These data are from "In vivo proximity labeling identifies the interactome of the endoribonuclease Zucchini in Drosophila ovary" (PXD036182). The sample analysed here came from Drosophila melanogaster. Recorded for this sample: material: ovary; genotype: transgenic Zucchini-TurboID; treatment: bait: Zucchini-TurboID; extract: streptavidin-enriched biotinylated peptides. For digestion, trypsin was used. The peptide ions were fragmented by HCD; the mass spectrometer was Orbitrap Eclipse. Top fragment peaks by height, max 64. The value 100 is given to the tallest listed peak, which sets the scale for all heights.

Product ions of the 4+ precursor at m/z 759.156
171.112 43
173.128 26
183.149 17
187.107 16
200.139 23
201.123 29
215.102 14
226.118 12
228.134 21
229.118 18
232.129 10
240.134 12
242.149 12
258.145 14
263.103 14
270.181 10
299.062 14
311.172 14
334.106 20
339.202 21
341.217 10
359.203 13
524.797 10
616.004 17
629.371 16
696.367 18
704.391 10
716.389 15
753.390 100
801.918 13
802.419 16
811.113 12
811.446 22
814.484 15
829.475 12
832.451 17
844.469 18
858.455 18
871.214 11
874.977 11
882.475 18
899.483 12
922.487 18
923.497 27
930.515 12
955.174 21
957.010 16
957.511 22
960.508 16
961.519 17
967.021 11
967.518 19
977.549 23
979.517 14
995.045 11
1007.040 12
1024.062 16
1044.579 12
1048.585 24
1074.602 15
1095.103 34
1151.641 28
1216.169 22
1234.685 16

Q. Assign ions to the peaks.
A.
mz,ion
629.371,y6
814.484,y7
977.549,y8
1048.585,y9
524.797,y9++
1234.685,y11
930.515,y16++
995.045,y17++
1044.579,y18++
1095.103,y19++
1151.641,y20++
1216.169,y21++
811.113,y21+++
882.475,y23+++
955.174,y25+++
171.112,b2
258.145,b3
802.419,b21+++
240.134,b3-H2O
242.149,int IGA
270.181,int VIG
334.106,int SMD
341.217,int NLL
811.446,y21+++ isotope

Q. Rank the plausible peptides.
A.
  VASMDVELTVEERNLLSVAYK(+57.02)NVIGAR (0.90)

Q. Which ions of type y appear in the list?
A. y6, y7, y8, y9, y11, y16, y17, y18, y19, y20, y21, y23 and y25.

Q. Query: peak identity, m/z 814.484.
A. m/z 814.484: y7, the last 7 residues (KNVIGAR), charge 1+.

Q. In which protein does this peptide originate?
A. 14-3-3 protein epsilon (14-3-3epsilon, P92177), residues 30 to 56; the same sequence is also encoded elsewhere (other genes: 1).

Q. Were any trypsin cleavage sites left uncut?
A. Yes, 1: after R13.